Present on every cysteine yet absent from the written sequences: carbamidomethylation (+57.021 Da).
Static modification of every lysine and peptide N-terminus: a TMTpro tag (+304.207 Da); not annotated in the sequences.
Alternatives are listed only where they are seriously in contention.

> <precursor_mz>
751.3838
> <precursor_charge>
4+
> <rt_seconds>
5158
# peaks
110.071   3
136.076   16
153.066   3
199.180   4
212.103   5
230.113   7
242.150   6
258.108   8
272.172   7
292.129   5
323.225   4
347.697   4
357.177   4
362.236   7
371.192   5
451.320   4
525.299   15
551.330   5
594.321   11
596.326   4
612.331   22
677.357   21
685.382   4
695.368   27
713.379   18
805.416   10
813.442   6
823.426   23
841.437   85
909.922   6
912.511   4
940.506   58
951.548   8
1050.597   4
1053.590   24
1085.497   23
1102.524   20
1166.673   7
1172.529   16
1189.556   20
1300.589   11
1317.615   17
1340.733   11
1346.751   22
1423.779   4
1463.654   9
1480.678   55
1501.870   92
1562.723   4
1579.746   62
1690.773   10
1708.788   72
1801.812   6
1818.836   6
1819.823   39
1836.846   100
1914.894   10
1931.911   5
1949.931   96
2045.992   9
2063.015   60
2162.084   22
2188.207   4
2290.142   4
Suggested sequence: GYSTQVLLQEVYQSPCTMGQRPR (prob. 0.99)
Modified residues: only the fixed ones | Matched intensity: 83% | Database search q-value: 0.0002 | Order taken from the database: P15-R21, P22-R23
Labelled peaks: y2 (272.17), y9 (1102.52), y10 (1189.56), y11 (1317.62), y12 (1480.68), y13 (1579.75), y14 (1708.79), y15 (1836.85), y16 (1949.93), y17 (2063.02), y18 (2162.08), y19 (2290.14), b1 (362.24), b2 (525.30), b3 (612.33), b4 (713.38), b5 (841.44), b6 (940.51), b7 (1053.59), b8 (1166.67), b10 (1423.78), y5-NH3 (596.33), y9-NH3 (1085.50), y10-NH3 (1172.53), y11-NH3 (1300.59), y12-NH3 (1463.65), y13-NH3 (1562.72), y14-H2O (1690.77), y15-H2O (1818.84), y15-NH3 (1819.82), y15-H2O²⁺ (909.92), y16-H2O (1931.91), y17-NH3 (2045.99), b3-H2O (594.32), b4-H2O (695.37), b5-H2O (823.43), a4 (685.38), a5 (813.44), a6 (912.51), int TQ-H2O (212.10), int TQ (230.11), int LQ (242.15), int QE (258.11), int YQ (292.13), int QEV (357.18), int LQE (371.19), Y immonium (136.08)

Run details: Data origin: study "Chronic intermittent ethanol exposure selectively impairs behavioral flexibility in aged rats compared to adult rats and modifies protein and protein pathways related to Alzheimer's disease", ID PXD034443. The sample material stems from Rattus norvegicus. The digesting enzyme was trypsin. Instrument for these spectra: Q Exactive HF.